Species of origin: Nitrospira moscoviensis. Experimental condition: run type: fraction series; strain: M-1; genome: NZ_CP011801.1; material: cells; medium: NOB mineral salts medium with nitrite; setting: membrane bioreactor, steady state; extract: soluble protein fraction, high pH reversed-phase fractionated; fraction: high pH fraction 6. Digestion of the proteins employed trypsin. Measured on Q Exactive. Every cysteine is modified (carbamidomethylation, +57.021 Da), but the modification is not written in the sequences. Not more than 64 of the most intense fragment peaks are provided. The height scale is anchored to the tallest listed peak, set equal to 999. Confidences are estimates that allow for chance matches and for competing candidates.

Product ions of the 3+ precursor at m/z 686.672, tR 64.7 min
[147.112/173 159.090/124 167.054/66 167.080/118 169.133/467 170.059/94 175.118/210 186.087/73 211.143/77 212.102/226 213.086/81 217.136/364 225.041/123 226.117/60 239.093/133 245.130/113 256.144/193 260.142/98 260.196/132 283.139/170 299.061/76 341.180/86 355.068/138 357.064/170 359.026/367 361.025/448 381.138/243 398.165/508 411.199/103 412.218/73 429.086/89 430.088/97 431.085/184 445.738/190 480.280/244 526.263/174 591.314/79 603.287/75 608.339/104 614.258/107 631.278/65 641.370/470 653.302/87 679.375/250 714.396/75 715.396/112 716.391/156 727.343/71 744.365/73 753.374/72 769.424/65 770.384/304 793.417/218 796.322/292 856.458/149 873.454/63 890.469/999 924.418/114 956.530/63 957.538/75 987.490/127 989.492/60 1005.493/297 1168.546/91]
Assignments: [(147.112, "y1 +K"), (260.196, "y2 +L"), (480.280, "y4 +GY"), (608.339, "y5 +Q"), (679.375, "y6 +A"), (793.417, "y7 +N"), (890.469, "y8 +P"), (445.738, "y8 2+"), (1005.493, "y9 +D"), (245.130, "b2 +LM"), (770.384, "b7"), (1168.546, "b10 +PWD"), (591.314, "y5-NH3"), (987.490, "y9-H2O"), (217.136, "a2"), (283.139, "int(PNA)"), (398.165, "int(PNAN(+0.98))"), (411.199, "int(PNAQ)"), (631.278, "int(PNAQGY)"), (159.090, "imm W")]
Rank 1: LMKPNAN(+0.98)PWDPNAQGYLK [60%]; else LMKPN(+0.98)ANPWDPNAQGYLK [40%]
Localization is not certain.
Measured neutral mass: 2056.994 Da